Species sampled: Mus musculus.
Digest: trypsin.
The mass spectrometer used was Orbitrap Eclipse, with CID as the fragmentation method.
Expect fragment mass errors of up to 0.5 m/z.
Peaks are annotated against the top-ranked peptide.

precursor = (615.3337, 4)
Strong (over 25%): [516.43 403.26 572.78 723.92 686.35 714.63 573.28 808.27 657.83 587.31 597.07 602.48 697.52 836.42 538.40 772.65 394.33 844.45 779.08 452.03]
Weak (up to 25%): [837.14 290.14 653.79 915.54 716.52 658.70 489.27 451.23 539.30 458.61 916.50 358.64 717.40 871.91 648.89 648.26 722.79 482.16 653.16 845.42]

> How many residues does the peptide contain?
21 residues in total.

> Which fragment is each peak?
y2 +DR (290.14) | y3 +L (403.26) | y4 +L (516.43) | y5 +A (587.31) | y8 +GAE (844.45) | y9 +A (915.54) | y13²⁺ (657.83) | y14²⁺ +L (714.63) | y15²⁺ +E (779.08) | b2 +[TMTpro]-AL (489.27) | b3 +I (602.48) | b11²⁺ (722.79) | b12²⁺ +V (772.65) | b13²⁺ +A (808.27) | y13-H2O²⁺ (648.89) | y7²⁺ or b5²⁺ (394.33) | b4 or y6 (716.52) | y16²⁺ or b14²⁺ (836.42) | y17²⁺ or b15²⁺ (871.91) | y8 13C (845.42) | y9 13C (916.50)

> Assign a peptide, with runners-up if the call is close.
[TMTpro]-ALINADELANDVAGAEALLDR, 99%

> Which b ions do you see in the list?
b2, b3, b11, b12 and b13.

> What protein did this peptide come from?
Spectrin alpha chain, non-erythrocytic 1 (Sptan1, P16546), residues 382 to 402.